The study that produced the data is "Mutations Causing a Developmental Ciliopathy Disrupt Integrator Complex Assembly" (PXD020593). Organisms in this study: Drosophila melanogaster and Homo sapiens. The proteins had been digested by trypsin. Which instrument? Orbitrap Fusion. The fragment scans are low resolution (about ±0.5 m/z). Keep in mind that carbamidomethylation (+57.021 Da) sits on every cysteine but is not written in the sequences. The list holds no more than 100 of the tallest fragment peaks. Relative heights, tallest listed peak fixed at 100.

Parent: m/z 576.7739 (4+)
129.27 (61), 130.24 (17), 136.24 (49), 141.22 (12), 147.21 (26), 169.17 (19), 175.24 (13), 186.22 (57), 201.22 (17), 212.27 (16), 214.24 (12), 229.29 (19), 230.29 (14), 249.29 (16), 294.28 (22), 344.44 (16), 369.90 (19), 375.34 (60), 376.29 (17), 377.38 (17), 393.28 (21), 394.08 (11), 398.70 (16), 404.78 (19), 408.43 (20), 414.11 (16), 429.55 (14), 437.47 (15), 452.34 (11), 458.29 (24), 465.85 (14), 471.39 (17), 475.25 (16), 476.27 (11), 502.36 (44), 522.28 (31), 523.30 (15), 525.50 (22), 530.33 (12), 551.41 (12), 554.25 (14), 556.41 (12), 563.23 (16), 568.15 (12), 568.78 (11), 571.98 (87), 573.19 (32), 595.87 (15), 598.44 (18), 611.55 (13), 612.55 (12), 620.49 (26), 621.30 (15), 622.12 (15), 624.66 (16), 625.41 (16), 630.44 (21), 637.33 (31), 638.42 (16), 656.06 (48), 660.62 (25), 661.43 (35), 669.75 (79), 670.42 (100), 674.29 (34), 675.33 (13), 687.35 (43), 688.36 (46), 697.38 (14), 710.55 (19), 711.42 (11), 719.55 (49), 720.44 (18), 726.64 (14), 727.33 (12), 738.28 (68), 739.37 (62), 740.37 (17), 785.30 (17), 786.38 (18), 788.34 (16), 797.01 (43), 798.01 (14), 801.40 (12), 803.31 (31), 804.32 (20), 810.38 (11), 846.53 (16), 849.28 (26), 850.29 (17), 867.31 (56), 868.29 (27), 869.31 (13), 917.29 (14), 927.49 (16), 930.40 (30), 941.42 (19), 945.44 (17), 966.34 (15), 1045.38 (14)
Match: ANTKDEEEKPPVVETDM(+15.99)PMK, 0.75; alternatively ANTKDEEEKPPVVETDMPM(+15.99)K, 0.20
Positional isomers that this scan does not fully resolve.
Protein: Integrator complex subunit 4 (IntS4, Q9W3E1); Residues: 815-834; Organism: Drosophila melanogaster; Observed mass: 2303.066 Da
Fragment assignments, taking the likeliest candidate: {"147.21": "y1", "186.22": "b2", "375.34": "y3", "376.29": "y3 iso1", "522.28": "y4", "530.33": "b5", "571.98": "b10^2", "620.49": "b11^2", "630.44": "y11^2", "637.33": "y5", "638.42": "y5 iso1", "669.75": "b12^2", "719.55": "b13^2", "738.28": "y6", "788.34": "b7", "867.31": "y7", "868.29": "y7 iso1", "917.29": "b8", "945.44": "y16^2", "966.34": "y8", "1045.38": "b9"}